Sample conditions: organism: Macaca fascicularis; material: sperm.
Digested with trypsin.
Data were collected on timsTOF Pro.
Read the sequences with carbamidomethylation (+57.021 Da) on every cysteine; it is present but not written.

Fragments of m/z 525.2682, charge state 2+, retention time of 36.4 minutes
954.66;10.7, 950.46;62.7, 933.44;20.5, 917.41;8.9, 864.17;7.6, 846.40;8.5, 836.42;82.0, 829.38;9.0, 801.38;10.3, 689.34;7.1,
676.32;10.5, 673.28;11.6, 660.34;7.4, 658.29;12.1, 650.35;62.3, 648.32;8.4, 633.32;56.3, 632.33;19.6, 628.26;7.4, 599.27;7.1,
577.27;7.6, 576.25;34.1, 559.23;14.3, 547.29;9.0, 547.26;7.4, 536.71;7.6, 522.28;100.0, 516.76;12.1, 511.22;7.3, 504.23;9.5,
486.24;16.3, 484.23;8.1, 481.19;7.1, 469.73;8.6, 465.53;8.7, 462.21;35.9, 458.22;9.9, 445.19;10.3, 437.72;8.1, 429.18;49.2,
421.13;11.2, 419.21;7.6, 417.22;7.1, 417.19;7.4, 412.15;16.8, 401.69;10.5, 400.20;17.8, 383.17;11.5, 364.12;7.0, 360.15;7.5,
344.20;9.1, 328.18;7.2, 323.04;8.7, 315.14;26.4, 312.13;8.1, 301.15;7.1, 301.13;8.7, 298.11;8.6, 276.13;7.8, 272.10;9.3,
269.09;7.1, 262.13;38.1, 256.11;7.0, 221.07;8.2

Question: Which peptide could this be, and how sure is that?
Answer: VNWQFIDK
Posterior probability: 0.99

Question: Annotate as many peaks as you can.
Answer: 262.13 is y2, 276.13 is QF internal, 383.17 is b3-NH3, 400.20 is b3, 429.18 is NWQ internal, 462.21 is WQF internal, 511.22 is b4-NH3, 516.76 is prec-NH3²⁺, 522.28 is y4, 576.25 is NWQF internal, 632.33 is y5-H2O, 633.32 is y5-NH3, 650.35 is y5, 658.29 is b5-NH3, 836.42 is y6, 933.44 is y7-NH3, 950.46 is y7

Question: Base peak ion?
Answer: The ion observed at m/z 522.28 is y4. It represents the last 4 residues (FIDK), charge 1+.

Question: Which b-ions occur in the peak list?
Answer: b3.

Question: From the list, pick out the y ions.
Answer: y2, y4, y5, y6 and y7.